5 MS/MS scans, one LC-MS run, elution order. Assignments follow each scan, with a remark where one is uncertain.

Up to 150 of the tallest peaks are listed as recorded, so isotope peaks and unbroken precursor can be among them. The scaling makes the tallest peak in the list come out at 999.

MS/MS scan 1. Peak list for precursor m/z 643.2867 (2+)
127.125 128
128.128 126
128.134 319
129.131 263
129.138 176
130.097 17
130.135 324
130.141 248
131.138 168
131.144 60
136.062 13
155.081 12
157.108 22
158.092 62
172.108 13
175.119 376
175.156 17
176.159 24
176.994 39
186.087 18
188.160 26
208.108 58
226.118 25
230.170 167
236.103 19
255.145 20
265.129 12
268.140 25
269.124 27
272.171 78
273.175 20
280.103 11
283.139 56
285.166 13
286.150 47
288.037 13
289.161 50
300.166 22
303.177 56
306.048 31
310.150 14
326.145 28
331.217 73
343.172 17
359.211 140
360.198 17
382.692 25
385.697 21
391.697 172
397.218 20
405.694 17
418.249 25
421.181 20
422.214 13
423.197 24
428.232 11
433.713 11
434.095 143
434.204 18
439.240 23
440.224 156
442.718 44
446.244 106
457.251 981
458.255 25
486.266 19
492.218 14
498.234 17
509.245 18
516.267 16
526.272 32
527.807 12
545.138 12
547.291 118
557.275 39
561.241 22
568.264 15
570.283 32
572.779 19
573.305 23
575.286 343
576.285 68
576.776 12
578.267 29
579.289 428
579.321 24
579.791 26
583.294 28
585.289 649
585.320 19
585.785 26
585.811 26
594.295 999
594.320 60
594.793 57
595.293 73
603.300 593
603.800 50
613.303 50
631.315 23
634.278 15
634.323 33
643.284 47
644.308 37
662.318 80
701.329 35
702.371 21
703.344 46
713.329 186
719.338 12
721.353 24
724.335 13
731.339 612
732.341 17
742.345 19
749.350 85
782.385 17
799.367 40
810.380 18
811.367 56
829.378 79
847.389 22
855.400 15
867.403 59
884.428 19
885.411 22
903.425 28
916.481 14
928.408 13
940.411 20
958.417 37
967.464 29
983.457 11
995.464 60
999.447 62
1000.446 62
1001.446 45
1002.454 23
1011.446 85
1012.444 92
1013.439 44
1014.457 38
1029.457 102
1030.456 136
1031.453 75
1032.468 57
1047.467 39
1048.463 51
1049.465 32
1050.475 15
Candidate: (tmt)-ESESS(ph)PGQR
Estimated confidence: 99%
PTMs: a TMT 6/10/11-plex tag on the N-terminus and phosphorylation on S5
Bond coverage: 8 of 8
Organism: Homo sapiens
Residues the ladder does not order: none
Labelled peaks: 175.119 = y1, 303.177 = y2, 360.198 = y3, 457.251 = y4, 359.211 = b1, 446.244 = b2, 575.286 = b3, 662.318 = b4, 157.108 = y1-H2O, 158.092 = y1-NH3, 285.166 = y2-H2O, 286.150 = y2-NH3, 343.172 = y3-NH3, 439.240 = y4-H2O, 440.224 = y4-NH3, 526.272 = y5-H3PO4, 613.303 = y6-H3PO4, 742.345 = y7-H3PO4, 829.378 = y8-H3PO4, 428.232 = b2-H2O, 557.275 = b3-H2O, 731.339 = b5-H3PO4, 885.411 = b7-H3PO4, 331.217 = a1, 418.249 = a2, 547.291 = a3, 634.323 = a4, 594.295 = precursor-H3PO4²⁺, 634.278 = precursor-H2O²⁺, 643.284 = precursor²⁺, 155.081 = int PG, 186.087 = int GQ, 283.139 = int PGQ, 230.170 = cleaved tag, 127.125 = reporter, 128.128 = reporter, 128.134 = reporter, 129.131 = reporter, 129.138 = reporter, 130.135 = reporter, 130.141 = reporter, 131.138 = reporter, 131.144 = reporter, 458.255 = y4 13C, 576.285 = b3 13C, 594.793 = precursor-H3PO4²⁺ 13C, 595.293 = precursor-H3PO4²⁺ 13C2, 732.341 = b5-H3PO4 13C

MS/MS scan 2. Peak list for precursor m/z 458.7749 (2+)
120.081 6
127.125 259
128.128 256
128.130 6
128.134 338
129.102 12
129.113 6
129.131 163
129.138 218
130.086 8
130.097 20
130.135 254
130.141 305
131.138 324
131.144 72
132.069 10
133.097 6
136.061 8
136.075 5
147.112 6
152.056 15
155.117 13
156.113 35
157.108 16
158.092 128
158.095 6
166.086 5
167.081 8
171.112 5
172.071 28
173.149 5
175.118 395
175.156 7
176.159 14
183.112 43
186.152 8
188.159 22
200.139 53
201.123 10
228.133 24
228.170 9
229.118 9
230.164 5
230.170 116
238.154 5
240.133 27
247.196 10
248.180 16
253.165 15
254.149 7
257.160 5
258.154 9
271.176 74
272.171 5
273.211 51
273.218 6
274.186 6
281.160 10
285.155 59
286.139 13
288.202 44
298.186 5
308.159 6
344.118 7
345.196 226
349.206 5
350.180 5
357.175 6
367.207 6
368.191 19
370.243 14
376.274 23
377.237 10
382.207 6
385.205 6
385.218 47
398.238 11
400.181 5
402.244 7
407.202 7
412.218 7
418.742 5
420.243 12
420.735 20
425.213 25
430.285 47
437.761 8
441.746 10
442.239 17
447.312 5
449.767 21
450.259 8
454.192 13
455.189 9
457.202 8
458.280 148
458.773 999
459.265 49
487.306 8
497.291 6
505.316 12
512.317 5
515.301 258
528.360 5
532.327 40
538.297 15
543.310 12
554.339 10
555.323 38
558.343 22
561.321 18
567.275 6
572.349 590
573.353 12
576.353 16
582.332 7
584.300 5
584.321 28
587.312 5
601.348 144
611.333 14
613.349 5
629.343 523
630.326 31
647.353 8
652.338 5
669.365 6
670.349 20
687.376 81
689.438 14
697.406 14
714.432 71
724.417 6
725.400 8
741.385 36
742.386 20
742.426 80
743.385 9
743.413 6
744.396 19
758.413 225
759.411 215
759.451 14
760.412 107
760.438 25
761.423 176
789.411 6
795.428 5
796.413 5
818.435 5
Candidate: unknown

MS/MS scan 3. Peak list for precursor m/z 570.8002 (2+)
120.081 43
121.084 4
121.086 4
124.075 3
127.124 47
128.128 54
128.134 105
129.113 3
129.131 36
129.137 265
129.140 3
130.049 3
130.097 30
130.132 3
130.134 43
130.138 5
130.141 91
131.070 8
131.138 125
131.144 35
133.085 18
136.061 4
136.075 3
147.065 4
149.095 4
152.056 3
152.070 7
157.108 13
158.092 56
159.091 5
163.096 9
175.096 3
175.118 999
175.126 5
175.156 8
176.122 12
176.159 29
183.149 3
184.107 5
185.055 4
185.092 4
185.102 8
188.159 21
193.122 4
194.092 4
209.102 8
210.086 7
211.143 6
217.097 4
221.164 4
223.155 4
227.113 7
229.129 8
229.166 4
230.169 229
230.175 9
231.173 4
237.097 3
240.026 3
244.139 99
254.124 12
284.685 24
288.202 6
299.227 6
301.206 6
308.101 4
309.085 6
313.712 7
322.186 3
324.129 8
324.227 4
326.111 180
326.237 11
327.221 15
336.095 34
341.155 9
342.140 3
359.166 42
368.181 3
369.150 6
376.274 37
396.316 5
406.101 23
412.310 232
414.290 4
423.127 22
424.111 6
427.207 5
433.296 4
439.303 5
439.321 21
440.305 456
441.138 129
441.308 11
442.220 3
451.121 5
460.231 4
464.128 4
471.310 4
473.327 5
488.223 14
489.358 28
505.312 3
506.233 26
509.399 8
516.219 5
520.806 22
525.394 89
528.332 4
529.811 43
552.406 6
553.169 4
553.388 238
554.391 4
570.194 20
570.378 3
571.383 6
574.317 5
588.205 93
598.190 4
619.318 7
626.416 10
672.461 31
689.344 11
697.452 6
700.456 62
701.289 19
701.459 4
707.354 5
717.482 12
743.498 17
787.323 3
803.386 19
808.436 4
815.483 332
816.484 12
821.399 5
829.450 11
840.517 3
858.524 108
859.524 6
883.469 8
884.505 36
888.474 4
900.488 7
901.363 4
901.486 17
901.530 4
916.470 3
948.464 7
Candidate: not identified

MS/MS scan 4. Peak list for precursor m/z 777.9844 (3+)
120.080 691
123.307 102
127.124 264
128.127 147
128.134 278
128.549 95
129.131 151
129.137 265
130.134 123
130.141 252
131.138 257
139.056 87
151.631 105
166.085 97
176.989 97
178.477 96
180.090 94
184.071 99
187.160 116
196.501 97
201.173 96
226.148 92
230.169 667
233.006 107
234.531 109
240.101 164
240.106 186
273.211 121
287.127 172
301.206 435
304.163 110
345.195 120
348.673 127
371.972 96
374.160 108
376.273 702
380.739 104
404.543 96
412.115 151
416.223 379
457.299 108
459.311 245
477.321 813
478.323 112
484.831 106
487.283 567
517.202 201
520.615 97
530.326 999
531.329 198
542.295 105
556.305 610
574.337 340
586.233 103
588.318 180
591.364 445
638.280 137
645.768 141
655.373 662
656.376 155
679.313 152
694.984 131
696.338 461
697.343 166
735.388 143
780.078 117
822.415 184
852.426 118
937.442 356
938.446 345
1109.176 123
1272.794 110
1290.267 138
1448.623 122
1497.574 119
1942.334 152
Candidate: unknown

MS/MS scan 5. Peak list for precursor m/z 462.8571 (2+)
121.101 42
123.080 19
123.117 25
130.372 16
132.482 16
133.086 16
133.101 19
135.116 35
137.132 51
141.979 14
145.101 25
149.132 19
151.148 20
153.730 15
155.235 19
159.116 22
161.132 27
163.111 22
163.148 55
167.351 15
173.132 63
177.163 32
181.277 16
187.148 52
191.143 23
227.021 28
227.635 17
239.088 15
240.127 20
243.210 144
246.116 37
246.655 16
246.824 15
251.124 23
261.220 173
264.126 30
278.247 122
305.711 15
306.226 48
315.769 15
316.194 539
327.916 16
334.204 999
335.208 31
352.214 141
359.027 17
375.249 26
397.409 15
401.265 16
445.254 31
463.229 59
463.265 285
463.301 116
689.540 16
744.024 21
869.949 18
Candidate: unassigned

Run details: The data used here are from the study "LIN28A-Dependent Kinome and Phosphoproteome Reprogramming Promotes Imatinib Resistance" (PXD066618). The sample originates from Homo sapiens. Cleaved with trypsin. Acquisition details: instrument Q Exactive Plus, fragmentation HCD.